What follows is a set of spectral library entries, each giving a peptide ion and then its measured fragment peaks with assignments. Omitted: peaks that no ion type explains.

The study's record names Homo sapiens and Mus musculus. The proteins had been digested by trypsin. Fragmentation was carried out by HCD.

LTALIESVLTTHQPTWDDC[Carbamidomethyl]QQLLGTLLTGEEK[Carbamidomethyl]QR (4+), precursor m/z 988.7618
101.071 10 Imm-Q
110.072 14 Imm-H
157.134 11 internal-AL-CO
159.092 11 Imm-W
173.092 9 internal-TA
175.119 16 y1
185.128 11 internal-AL
187.144 34 a2
197.129 62 b2-H2O
199.180 12 internal-LI-CO
215.139 37 b2
227.175 9 internal-LI
243.133 14 internal-IE
268.165 100 b3-H2O
286.176 61 b3
298.212 8 internal-ALI
303.177 8 y2
371.265 35 a4
381.250 13 b4-H2O
399.260 51 b4
468.222 7 internal-TTHQ
488.296 10 y3
509.271 7 y8++
512.346 8 b5
617.338 14 y4
644.847 12 y11++
701.388 9 y12++
746.381 9 y5
803.400 50 y6
904.449 63 y7
1017.532 48 y8
1130.614 23 y9
1147.556 7 y29+++
1231.664 16 y10
1273.129 9 y21++
1273.626 15 y21++ isotope
1288.687 63 y11
1401.770 26 y12
1514.851 8 y13
Confidence in the match: very likely
Also possible: LTALIESVLTTHQPTWDDC[Carbamidomethyl]QQLLGTLLTGEE[Carbamidomethyl]KQR (long shot)

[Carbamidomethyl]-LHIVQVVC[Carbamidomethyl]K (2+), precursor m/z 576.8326
101.071 14 Imm-Q
110.072 56 Imm-H
129.102 43 y1-H2O
130.086 31 y1-NH3
133.043 20 Imm-C(cam)
143.118 100 a1
147.113 39 y1
223.156 21 internal-HI-CO
228.134 16 internal-VQ
251.150 23 internal-HI
280.177 23 a2
289.133 12 y2-H2O
290.115 8 y2-NH3
307.143 82 y2
308.172 80 b2
327.202 16 internal-VQV
341.219 22 internal-IVQ
406.211 28 y3
421.256 29 b3
440.286 19 internal-IVQV
491.779 39 y8++
505.283 16 y4
520.326 14 b4
633.340 15 y5
648.385 22 b5
732.408 52 y6
747.452 22 b6
845.492 52 y7
982.555 11 y8
Confidence in the match: very likely

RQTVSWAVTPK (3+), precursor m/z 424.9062
101.071 7 Imm-Q
129.102 31 y1-H2O
130.086 11 y1-NH3
143.118 11 internal-AV-CO
147.113 24 y1
159.091 100 Imm-W
171.113 11 internal-AV
173.128 11 internal-TV-CO
201.123 9 internal-TV
226.155 17 y2-H2O
244.165 88 y2
246.123 9 internal-SW-CO
258.123 5 internal-WA
268.140 9 b2-NH3
274.117 7 internal-SW
285.166 8 b2
345.213 24 y3
358.220 5 a3
369.185 6 b3-NH3
386.214 15 b3
444.283 9 y4
457.287 11 a4
468.255 5 b4-NH3
485.283 18 b4
515.318 32 y5
544.319 10 a5
554.304 17 b5-H2O
572.314 30 b5
701.394 8 y6
730.396 8 a6
758.393 6 b6
Confidence in the match: near certain